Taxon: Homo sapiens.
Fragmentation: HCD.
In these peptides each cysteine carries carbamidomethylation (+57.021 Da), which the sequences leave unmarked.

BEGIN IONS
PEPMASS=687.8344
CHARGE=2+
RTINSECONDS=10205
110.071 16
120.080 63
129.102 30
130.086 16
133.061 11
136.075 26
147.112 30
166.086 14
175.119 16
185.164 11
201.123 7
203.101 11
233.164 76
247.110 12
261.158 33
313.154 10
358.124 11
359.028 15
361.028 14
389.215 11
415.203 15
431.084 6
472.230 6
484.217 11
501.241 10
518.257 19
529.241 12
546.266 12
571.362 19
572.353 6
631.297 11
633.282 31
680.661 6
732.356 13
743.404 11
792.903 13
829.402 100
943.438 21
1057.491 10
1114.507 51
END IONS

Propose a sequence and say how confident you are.
IFGNNPVDENGAK
Assignment confidence: confident
Next best: n/a

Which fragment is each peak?
829.402 y8; 233.164 a2; 120.080 imm. F; 1114.507 y11; 261.158 b2; 633.282 y6; 129.102 y1-H2O; 147.112 y1; 943.438 y9; 518.257 y5; 130.086 y1-NH3; 415.203 y8 2+; 732.356 y7; 546.266 b5; 529.241 y10 2+; 389.215 y4; 631.297 y12 2+; 1057.491 y10; 201.123 y2-NH3; 472.230 y9 2+

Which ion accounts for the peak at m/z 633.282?
mz=633.282; ion=y6; description=the last 6 residues (DENGAK), charge 1+

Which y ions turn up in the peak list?
y1, y4, y5, y6, y7, y8, y9, y10, y11 and y12.

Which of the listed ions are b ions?
b2 and b5.